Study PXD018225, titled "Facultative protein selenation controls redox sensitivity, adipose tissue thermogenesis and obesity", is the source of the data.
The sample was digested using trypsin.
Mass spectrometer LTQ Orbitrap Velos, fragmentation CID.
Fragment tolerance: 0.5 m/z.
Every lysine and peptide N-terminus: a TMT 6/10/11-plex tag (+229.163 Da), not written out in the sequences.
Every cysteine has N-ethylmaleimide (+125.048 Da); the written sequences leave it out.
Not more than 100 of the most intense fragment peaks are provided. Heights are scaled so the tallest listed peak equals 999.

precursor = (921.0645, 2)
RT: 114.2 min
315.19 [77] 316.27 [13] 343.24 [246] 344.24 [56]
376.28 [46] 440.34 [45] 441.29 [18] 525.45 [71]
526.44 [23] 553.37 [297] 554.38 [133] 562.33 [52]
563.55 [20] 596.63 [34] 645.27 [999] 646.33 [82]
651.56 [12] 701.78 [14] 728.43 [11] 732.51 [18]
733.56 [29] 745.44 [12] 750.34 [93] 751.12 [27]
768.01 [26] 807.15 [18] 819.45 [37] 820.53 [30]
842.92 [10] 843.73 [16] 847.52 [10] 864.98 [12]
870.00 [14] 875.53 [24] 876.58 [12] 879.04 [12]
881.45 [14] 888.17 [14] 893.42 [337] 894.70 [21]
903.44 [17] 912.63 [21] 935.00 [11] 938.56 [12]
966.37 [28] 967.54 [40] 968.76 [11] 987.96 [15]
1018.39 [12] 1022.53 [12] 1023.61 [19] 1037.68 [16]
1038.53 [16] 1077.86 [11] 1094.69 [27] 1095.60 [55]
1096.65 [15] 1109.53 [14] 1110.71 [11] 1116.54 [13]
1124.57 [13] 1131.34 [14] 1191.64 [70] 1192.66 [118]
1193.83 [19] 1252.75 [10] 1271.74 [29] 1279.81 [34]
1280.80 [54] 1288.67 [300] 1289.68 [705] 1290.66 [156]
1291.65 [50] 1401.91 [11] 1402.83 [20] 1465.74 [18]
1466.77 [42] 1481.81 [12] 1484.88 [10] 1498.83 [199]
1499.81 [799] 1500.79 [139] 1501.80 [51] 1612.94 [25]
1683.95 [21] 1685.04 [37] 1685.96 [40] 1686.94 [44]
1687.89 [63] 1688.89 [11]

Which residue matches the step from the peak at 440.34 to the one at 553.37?
The match is leucine or isoleucine (L/I): gap 113.03, residue mass 113.08.

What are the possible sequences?
LPLPPGAFSGLWK
Confidence: almost certain

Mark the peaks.
315.19: a1; 343.24: b1; 376.28: y1; 440.34: b2; 441.29: b2 13C; 525.45: a3; 553.37: b3; 554.38: b3 13C; 562.33: y2; 645.27: y10++; 750.34: y12++; 819.45: y5; 875.53: b7; 876.58: b7 13C; 1094.69: y8; 1191.64: y9; 1271.74: y10-NH3; 1279.81: b11; 1288.67: y10; 1498.83: y12

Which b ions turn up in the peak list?
b1, b2, b3, b7 and b11.